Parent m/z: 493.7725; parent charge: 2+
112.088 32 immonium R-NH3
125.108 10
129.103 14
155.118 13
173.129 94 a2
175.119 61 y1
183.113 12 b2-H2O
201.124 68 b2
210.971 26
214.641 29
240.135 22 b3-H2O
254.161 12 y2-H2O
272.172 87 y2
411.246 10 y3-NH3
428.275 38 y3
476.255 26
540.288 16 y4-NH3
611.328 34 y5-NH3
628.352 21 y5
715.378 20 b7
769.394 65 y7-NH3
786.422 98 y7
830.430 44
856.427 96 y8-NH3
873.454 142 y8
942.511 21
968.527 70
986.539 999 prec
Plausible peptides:
- LSGTAERPR (confidence 99%)
Precursor mass error: -0.0 ppm | Explained intensity: 88% | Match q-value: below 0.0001 | Source protein: Large ribosomal subunit protein uL18 (rplR, P46899) | Species: Bacillus subtilis | Precursor neutral mass: 985.530 Da | Residues the ladder does not order: G3-T4, A5-E6

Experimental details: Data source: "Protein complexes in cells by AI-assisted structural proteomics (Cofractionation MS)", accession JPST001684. This sample is of Bacillus subtilis subsp. subtilis str. 168 origin. Conditions of this sample: strain: 168. The digestion used trypsin. The peptides were measured on Q Exactive.